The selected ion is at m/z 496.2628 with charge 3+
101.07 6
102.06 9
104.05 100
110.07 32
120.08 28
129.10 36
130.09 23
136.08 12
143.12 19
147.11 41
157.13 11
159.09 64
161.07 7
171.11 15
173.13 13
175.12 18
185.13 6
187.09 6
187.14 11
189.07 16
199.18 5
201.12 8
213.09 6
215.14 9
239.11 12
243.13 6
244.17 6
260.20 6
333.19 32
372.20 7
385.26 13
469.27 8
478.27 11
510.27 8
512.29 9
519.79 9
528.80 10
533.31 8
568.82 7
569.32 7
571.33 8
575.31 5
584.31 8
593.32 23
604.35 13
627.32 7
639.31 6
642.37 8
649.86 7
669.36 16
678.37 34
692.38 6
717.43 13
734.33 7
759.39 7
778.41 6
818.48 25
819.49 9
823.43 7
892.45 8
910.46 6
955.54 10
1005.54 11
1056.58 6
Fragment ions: 147.11 y1 | 333.19 y2 | 533.31 y4 | 604.35 y5 | 717.43 y6 | 818.48 y7 | 955.54 y8 | 478.27 y8++ | 1056.58 y9 | 528.80 y9++ | 593.32 y10++ | 649.86 y11++ | 678.37 y12++ | 189.07 b2 | 129.10 y1-H2O | 130.09 y1-NH3 | 469.27 y8-H2O++ | 519.79 y9-H2O++ | 584.31 y10-H2O++ | 669.36 y12-H2O++ | 161.07 a2 | 143.12 internal GL-CO | 157.13 internal LA-CO | 171.11 internal GL | 173.13 internal SL-CO | 185.13 internal LA | 187.14 internal TL-CO | 201.12 internal SL | 215.14 internal TL | 239.11 internal TH | 243.13 internal LE | 102.06 immonium E | 104.05 immonium M | 110.07 immonium H | 159.09 immonium W
Putative peptide: MGLETHTLASLWK (confidence 0.99)
Modified residues: none; Theoretical neutral mass: 1485.7650 Da; Explained intensity: 73%; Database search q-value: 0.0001; Protein's organism: Mus musculus; Observed mass: 1485.767 Da; Order not fixed by the main ion series: S10-L11

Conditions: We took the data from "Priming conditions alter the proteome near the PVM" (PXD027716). Origin (species): Mus musculus. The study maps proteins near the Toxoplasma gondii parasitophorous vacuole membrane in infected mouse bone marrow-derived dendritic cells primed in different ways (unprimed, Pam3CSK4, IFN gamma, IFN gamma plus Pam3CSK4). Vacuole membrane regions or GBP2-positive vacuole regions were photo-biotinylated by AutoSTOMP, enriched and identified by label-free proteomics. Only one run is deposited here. Experimental condition: strain: T. gondii ME49 expressing GFP and luciferase; material: bone marrow-derived dendritic cells; treatment: Toxoplasma gondii infection; time: 2 h post-infection. enzyme=trypsin. Acquired on Q Exactive HF with HCD.